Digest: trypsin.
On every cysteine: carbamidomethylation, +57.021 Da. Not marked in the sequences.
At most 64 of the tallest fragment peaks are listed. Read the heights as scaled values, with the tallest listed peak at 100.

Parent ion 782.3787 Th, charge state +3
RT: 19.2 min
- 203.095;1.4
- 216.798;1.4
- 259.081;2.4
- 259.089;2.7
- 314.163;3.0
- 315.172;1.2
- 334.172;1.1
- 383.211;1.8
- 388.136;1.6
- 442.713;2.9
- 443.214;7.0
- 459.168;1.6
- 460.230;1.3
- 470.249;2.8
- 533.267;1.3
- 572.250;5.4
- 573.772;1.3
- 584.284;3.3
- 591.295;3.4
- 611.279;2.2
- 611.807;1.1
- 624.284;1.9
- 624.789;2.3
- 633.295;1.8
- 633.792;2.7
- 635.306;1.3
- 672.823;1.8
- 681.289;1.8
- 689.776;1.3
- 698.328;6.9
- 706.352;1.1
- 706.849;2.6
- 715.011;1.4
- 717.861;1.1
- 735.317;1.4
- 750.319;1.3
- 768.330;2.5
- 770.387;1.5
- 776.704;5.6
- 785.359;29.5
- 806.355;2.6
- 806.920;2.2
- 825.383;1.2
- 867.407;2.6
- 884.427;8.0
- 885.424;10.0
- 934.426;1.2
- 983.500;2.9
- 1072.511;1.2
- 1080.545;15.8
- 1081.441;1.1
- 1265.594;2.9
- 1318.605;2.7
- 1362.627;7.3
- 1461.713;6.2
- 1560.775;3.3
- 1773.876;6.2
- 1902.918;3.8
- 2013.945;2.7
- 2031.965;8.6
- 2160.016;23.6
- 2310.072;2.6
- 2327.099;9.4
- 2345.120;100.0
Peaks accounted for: EE internal 259.089 | b3 314.163 | y3 383.211 | EEE internal 388.136 | y8^2+ 442.713 | b4 443.214 | y4 470.249 | b5 572.250 | b10-18^2+ 573.772 | y5 584.284 | y11^2+ 591.295 | b11-18^2+ 624.284 | b11-17^2+ 624.789 | b11^2+ 633.295 | b11^2+ isotope 633.792 | b12-18^2+ 672.823 | y6-17 681.289 | y6 698.328 | y13^2+ 706.352 | b6 735.317 | y7-17 768.330 | y14^2+ 770.387 | prec-17^3+ 776.704 | y7 785.359 | b7 806.355 | y8-17 867.407 | y8 884.427 | y9 983.500 | y19-17^2+ 1072.511 | y10 1080.545 | b11 1265.594 | b12 1362.627 | b13 1461.713 | b14 1560.775 | y16 1773.876 | y17 1902.918 | y18-18 2013.945 | y18 2031.965 | prec 2345.120
Interpretation: AIEEEYAKTETPVVSNNSAHR
Estimated confidence: firm, 99%
Next best: none found
Theoretical neutral mass: 2344.1295 Da; Error: -6.5 ppm; Cleavages seen: 15 of 20; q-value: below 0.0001; Order not shown by the fragments: A1-E3, T9-E10, A19-R21